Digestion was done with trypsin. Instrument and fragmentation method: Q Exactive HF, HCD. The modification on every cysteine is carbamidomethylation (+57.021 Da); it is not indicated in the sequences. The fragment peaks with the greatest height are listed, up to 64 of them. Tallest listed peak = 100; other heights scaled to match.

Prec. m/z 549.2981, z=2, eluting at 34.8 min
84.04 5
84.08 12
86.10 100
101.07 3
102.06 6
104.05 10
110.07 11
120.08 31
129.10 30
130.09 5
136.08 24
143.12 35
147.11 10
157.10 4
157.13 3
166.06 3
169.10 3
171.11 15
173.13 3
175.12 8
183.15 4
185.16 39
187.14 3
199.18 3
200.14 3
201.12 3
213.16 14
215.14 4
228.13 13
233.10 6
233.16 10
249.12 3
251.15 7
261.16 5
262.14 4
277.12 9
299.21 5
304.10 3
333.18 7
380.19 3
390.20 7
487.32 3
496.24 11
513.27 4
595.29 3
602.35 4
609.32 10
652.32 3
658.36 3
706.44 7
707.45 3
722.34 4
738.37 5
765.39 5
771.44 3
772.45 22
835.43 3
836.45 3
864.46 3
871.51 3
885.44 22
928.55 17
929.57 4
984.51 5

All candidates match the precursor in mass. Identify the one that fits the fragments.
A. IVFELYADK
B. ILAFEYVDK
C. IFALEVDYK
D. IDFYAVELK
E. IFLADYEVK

Which one? A, IVFELYADK.

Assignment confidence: high, 99%
Ions assigned: 84.04 [imm(E-H2O)]; 84.08 [imm(K-NH3)]; 86.10 [imm(L/I)]; 102.06 [imm(E)]; 120.08 [imm(F)]; 129.10 [y1-H2O]; 130.09 [y1-NH3]; 136.08 [imm(Y)]; 147.11 [y1]; 185.16 [a2]; 213.16 [b2]; 249.12 [FE-CO internal]; 262.14 [y2]; 277.12 [FE internal]; 333.18 [y3]; 390.20 [FEL internal]; 496.24 [y4]; 602.35 [b5]; 609.32 [y5]; 738.37 [y6]; 836.45 [b7]; 885.44 [y7]; 984.51 [y8]
Apparently also in the isolation window: AVGVGIDNLIK/2 at m/z 549.83, with 171.11 [b2]; 228.13 [b3]; 487.32 [y4]; 772.45 [y7]; 928.55 [y9]